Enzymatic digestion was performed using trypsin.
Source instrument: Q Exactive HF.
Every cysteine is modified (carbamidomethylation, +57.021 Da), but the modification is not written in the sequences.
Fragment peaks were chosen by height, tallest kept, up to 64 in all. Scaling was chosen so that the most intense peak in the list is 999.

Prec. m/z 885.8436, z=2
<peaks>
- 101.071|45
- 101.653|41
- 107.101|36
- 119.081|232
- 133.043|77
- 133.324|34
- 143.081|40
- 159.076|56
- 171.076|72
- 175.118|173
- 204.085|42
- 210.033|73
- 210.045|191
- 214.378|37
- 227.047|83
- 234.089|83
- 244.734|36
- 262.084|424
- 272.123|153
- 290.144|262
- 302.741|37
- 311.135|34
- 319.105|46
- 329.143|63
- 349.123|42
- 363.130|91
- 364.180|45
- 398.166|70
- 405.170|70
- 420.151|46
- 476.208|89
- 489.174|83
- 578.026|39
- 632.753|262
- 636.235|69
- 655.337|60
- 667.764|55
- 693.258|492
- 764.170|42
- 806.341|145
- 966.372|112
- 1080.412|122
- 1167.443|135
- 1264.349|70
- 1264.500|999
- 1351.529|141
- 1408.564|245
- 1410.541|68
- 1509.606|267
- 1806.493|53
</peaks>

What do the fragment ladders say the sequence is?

The precursor at m/z 885.8436 with charge 2+ has a neutral mass of 1769.673 Da.

Start at 19.018 (water plus a proton) and follow the y series from the C-terminus:
y1 175.118: +156.100 = R
y2 290.144: +115.026 = D
y3 405.170: +115.026 = D
y4 476.208: +71.038 = A
y5 636.235: +160.027 = C(+57.02)
y6 693.258: +57.023 = G
y7 806.341: +113.083 = L/I
y8 966.372: +160.031 = C(+57.02)
y9 1080.412: +114.040 = N
y10 1167.443: +87.031 = S
y11 1264.500: +97.057 = P
y12 1351.529: +87.029 = S
y13 1408.564: +57.035 = G
y14 1509.606: +101.042 = T
What remains between the final y ion and the whole peptide (MH+)? 261.07 = possibly C(+57.02) + T, or M(+15.99) + N (order not shown)

b ions in order from the N-terminus, measured from a proton (1.007):
b2 262.084: +261.077 = possibly C(+57.02) + T, or M(+15.99) + N (order not shown)
b3 363.130: +101.046 = T
b4 420.151: +57.021 = G

Together the steps give [261.077]TGSPSNCLGCADDR, with each open stretch written as its mass. Each L may be isoleucine.

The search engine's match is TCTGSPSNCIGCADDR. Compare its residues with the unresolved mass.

- TC[Carbamidomethyl]: calculated 261.078, observed 261.077
The peptide's calculated mass is 1769.677 Da.

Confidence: firm, 99%
Fragment assignments: y(1) +R at 175.118 | y(2) +D at 290.144 | y(3) +D at 405.170 | y(4) +A at 476.208 | y(5) +C at 636.235 | y(6) +G at 693.258 | y(7) +I at 806.341 | y(8) +C at 966.372 | y(9) +N at 1080.412 | y(10) +S at 1167.443 | y(11) +P at 1264.500 | y(11)^2+ at 632.753 | y(12) +S at 1351.529 | y(13) +G at 1408.564 | y(14) +T at 1509.606 | b(2) +TC at 262.084 | b(3) +T at 363.130 | b(4) +G at 420.151 | b(5)-H2O at 489.174 | a(2) at 234.089 | int. TG at 159.076 | int. SPS at 272.123 | int. CTG at 319.105 | int. GSPS at 329.143 | imm(C(cam)) at 133.043